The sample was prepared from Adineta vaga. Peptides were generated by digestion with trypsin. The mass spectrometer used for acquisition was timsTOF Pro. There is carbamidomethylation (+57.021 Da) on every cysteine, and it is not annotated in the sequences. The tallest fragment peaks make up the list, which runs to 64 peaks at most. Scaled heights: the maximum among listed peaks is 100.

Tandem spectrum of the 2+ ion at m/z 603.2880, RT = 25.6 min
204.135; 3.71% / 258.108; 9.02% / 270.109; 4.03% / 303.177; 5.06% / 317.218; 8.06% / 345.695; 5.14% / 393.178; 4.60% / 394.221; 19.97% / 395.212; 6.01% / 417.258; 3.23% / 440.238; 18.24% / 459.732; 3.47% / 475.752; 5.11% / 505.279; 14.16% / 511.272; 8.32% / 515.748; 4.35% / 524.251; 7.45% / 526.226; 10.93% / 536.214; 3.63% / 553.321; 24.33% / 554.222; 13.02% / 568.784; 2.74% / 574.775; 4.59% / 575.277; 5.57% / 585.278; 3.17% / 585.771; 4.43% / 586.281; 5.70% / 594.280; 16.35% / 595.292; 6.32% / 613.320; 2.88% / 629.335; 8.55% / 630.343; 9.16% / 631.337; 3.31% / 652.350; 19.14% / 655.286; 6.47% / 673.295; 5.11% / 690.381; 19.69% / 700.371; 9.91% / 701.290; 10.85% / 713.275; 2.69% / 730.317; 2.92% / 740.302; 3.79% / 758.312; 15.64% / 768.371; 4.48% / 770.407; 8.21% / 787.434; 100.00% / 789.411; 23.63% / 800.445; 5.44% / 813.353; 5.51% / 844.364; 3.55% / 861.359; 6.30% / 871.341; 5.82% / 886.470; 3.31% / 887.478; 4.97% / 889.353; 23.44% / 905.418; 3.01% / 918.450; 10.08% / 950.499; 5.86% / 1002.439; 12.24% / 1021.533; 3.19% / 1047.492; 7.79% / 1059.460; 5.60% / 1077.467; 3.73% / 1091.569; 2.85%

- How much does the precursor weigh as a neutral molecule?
  Subtract 1.00728 from the m/z and multiply the result by 2: 1204.561 Da.

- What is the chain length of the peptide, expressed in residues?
  A total of 11 residues.

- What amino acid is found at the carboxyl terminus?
  K (lysine).

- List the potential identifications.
  GTEEHFGMLGK, near certain, 99%

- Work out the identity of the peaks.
  204.135 -> y2, 270.109 -> b3-H2O, 317.218 -> y3, 395.212 -> y7^2+, 459.732 -> y8^2+, 505.279 -> y5, 524.251 -> y9^2+, 526.226 -> a5, 536.214 -> b5-H2O, 554.222 -> b5, 574.775 -> y10^2+, 575.277 -> y10^2+ iso1, 594.280 -> precursor-H2O^2+, 652.350 -> y6, 673.295 -> a6, 701.290 -> b6, 730.317 -> a7, 740.302 -> b7-H2O, 758.312 -> b7, 789.411 -> y7, 861.359 -> a8, 871.341 -> b8-H2O, 889.353 -> b8, 918.450 -> y8, 1002.439 -> b9, 1047.492 -> y9, 1059.460 -> b10

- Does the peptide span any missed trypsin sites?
  Zero.

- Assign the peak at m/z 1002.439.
  What appears at m/z 1002.439 is b9, namely the first 9 residues (GTEEHFGML), charge 1+.

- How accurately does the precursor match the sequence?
  The calculated value is m/z 603.2846, and the resulting error is +5.6 ppm.

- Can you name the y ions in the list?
  y2, y3, y5, y6, y7, y8, y9 and y10.